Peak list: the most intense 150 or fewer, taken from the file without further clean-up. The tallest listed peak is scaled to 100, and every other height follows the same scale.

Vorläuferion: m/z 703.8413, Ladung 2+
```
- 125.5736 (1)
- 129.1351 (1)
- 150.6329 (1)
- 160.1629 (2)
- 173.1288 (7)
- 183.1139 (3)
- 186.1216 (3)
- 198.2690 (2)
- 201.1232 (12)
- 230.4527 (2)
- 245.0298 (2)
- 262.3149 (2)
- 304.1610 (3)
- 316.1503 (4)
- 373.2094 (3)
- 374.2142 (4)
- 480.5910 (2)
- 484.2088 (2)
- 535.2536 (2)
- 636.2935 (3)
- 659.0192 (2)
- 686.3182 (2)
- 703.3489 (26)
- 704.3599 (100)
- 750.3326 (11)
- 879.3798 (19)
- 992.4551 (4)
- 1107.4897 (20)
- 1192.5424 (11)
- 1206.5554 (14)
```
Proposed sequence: VTVDIENTSSEGR (near certain, 99%)
Modifications: none
Share of listed intensity explained: 36%
From protein: Hemocyte protein-glutamine gamma-glutamyltransferase-like (LOC113502570, A0A7E5WGY8)
Neutral mass: 1405.668 Da
Residues whose order the peaks leave open: V1-T2, T8-R13
Peak labels: y6 at 636.29 | y7 at 750.33 | y8 at 879.38 | y9 at 992.46 | y10 at 1107.49 | y11 at 1206.56 | b2 at 201.12 | b2-18 at 183.11 | a2 at 173.13 | internal-TVD at 316.15

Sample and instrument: Organisms in this study: Spodoptera frugiperda and Trichoplusia ni. Recorded for this sample: strain: High Five; material: cells; extract: tryptic peptides, high pH reversed-phase prefractionated; method: MaxQuant Andromeda peak list, HCD FTMS. enzyme=trypsin. Note that fragments of known charge are reported as if singly charged.